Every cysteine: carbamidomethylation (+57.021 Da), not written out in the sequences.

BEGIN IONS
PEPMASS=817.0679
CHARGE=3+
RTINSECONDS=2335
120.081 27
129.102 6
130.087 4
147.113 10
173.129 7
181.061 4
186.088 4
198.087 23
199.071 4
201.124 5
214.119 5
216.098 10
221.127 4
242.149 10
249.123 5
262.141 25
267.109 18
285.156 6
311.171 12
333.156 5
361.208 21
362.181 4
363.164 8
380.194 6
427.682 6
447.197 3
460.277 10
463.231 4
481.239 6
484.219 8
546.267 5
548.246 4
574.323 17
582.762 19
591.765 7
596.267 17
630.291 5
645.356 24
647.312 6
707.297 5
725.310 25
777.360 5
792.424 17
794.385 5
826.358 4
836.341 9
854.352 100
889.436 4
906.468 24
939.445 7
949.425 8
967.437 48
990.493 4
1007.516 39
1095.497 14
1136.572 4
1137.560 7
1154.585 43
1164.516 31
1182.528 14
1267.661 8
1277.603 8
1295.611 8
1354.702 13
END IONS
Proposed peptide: HELTDEELQSLFTNFANVVDK
Conf.: very strong
Elemental formula: C108H165N27O38; Error: +0.4 ppm; Source protein: Afamin (AFM, P43652); Protein positions: 559-579; Taxon: Homo sapiens; Residues the ladder does not order: H1-E2
Assigned peaks: 147.113 y1+, 262.141 y2+, 361.208 y3+, 460.277 y4+, 574.323 y5+, 645.356 y6+, 792.424 y7+, 906.468 y8+, 1007.516 y9+, 1154.585 y10+, 1267.661 y11+, 1354.702 y12+, 267.109 b2+, 380.194 b3+, 481.239 b4+, 596.267 b5+, 725.310 b6+, 854.352 b7+, 427.682 b7++, 967.437 b8+, 484.219 b8++, 1095.497 b9+, 548.246 b9++, 1182.528 b10+, 591.765 b10++, 1295.611 b11+, 129.102 y1-H2O+, 130.087 y1-NH3+, 889.436 y8-NH3+, 990.493 y9-NH3+, 1136.572 y10-H2O+, 1137.560 y10-NH3+, 362.181 b3-H2O+, 463.231 b4-H2O+, 707.297 b6-H2O+, 836.341 b7-H2O+, 949.425 b8-H2O+, 1164.516 b10-H2O+, 582.762 b10-H2O++, 1277.603 b11-H2O+, 826.358 a7+, 939.445 a8+, 173.129 internal SL-CO, 186.088 internal AN, 198.087 internal QS-H2O, 201.124 internal SL, 214.119 internal NV, 216.098 internal QS, 221.127 internal FT-CO, 242.149 internal LQ, 249.123 internal FT, 285.156 internal ANV, 333.156 internal NFA, 363.164 internal FTN, 447.197 internal NFAN, 120.081 immonium F

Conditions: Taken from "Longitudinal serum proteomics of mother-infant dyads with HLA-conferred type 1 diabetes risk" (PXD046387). Origin (species): Homo sapiens. Sample conditions: material: cord blood serum; clinical group: HLA-conferred type 1 diabetes risk; time: birth. Protein cleavage by trypsin. Peptides were fragmented with HCD and the spectra were recorded on Q Exactive HF.